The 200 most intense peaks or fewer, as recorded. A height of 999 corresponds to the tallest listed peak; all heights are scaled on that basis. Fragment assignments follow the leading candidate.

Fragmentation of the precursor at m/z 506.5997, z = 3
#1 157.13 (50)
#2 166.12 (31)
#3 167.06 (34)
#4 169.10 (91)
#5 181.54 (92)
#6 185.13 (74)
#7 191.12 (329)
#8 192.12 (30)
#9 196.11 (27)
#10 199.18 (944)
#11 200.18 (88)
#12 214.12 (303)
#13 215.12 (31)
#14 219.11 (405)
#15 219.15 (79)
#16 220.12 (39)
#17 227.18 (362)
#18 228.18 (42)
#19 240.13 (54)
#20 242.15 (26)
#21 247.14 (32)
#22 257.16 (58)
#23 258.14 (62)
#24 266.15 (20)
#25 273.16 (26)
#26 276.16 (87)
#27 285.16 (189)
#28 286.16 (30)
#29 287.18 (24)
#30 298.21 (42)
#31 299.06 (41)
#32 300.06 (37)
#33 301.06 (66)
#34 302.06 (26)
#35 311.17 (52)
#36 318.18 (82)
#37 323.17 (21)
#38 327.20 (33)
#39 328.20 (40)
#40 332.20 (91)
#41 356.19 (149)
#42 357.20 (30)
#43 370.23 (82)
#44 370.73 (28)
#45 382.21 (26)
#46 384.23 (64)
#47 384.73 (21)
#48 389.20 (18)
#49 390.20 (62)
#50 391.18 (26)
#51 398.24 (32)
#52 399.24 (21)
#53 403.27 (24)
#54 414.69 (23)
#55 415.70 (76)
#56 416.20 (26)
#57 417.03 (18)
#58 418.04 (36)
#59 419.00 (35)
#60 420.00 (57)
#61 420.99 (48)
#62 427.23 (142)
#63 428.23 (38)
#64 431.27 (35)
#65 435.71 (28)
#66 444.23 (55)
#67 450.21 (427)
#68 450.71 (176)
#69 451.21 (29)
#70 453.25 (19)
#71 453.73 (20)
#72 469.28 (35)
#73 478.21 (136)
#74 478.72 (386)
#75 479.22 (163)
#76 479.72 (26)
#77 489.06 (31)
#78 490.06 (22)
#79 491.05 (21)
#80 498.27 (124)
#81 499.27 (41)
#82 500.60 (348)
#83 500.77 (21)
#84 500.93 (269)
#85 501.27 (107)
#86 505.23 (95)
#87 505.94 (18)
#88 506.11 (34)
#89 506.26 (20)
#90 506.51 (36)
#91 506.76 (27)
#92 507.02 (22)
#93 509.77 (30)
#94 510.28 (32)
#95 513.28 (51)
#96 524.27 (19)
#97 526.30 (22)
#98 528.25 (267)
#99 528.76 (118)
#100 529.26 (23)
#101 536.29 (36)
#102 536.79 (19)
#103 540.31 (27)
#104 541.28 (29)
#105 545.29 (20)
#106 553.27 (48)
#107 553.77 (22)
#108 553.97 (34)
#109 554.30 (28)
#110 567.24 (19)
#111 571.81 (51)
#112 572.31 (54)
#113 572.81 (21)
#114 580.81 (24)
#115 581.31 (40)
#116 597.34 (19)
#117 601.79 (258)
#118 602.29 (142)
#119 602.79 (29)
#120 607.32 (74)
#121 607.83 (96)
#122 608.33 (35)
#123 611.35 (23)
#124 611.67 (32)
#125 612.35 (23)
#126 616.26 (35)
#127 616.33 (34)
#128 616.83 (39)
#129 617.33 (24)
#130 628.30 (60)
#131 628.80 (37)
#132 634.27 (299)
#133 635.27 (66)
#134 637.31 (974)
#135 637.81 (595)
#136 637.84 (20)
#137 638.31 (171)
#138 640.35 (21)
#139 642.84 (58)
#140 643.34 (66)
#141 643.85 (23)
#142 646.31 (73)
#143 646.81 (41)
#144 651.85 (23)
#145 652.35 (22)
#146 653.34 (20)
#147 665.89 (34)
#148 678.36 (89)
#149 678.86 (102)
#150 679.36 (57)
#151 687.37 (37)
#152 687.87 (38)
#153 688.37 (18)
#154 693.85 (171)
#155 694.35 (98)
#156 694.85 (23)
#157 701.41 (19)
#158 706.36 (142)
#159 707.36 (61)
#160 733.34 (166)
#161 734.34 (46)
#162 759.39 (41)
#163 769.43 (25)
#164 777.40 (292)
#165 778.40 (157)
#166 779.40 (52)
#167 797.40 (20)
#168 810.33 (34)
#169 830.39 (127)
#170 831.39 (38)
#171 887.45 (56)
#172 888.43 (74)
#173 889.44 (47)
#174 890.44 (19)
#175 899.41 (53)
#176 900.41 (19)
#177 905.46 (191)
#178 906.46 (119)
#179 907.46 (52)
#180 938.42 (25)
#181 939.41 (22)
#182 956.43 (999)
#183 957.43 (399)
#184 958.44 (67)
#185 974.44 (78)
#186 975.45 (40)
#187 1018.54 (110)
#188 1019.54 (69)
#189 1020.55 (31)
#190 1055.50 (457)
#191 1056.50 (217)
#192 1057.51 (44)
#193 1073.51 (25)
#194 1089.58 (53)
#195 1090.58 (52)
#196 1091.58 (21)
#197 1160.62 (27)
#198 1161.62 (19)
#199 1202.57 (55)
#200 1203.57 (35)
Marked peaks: 276.16 y2 +EK, 390.20 y3 +N, 634.27 y5 +ED, 733.34 y6 +V, 830.39 y7 +P, 415.70 y7²⁺, 974.44 y9 +GS, 1073.51 y10 +V, 646.31 y12²⁺ +AF, 227.18 b2 +II, 298.21 b3 +A, 258.14 y2-H2O, 616.26 y5-H2O, 899.41 y8-H2O, 450.21 y8-H2O²⁺, 956.43 y9-H2O, 478.72 y9-H2O²⁺, 1055.50 y10-H2O, 528.25 y10-H2O²⁺, 1202.57 y11-H2O, 601.79 y11-H2O²⁺, 637.31 y12-H2O²⁺, 693.85 y13-H2O²⁺, 199.18 a2, 500.60 precursor-H2O³⁺, 157.13 internal IA-CO, 185.13 internal IA, 191.12 internal AF-CO, 219.11 internal AF, 219.15 internal FV-CO, 247.14 internal FV, 318.18 internal AFV, 332.20 internal IAF, 431.27 internal IAFV, 192.12 internal AF-CO+i, 200.18 a2+i, 220.12 internal AF+i, 228.18 b2+i, 416.20 y7²⁺+i, 450.71 y8-H2O²⁺+i, 451.21 y8-H2O²⁺+2i, 479.22 y9-H2O²⁺+i, 479.72 y9-H2O²⁺+2i, 500.93 precursor-H2O³⁺+i, 501.27 precursor-H2O³⁺+2i, 528.76 y10-H2O²⁺+i, 529.26 y10-H2O²⁺+2i, 602.29 y11-H2O²⁺+i, 602.79 y11-H2O²⁺+2i, 635.27 y5+i, 637.81 y12-H2O²⁺+i, 638.31 y12-H2O²⁺+2i, 646.81 y12²⁺+i, 694.35 y13-H2O²⁺+i, 694.85 y13-H2O²⁺+2i, 734.34 y6+i, 831.39 y7+i, 900.41 y8-H2O+i, 957.43 y9-H2O+i, 958.44 y9-H2O+2i, 975.45 y9+i, 1056.50 y10-H2O+i, 1057.51 y10-H2O+2i, 1203.57 y11-H2O+i
Top hit: IIAFVGSPVEDNEK
Confidence: very strong
Competing matches: none close
Modified residues: none
Mass error: -0.0 ppm
Share of listed intensity explained: 63%
Bonds covered: 9 of 13
Neutral mass: 1516.777 Da

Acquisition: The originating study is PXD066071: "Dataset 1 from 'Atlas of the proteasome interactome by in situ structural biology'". The analysed material came from Homo sapiens. In situ photo-crosslinking (SDA, UV) of HCT116 cells with a tagged proteasome subunit, followed by pull-down and crosslinking mass spectrometry to map proteasome interactions. These runs are size-exclusion fractions of enriched crosslinked peptides from the 26S proteasome, measured with a BoxCar method. Sample details: treatment: in situ SDA crosslinking with UV; fraction: SEC fraction 8. Digestion: trypsin. Measured on Orbitrap Eclipse.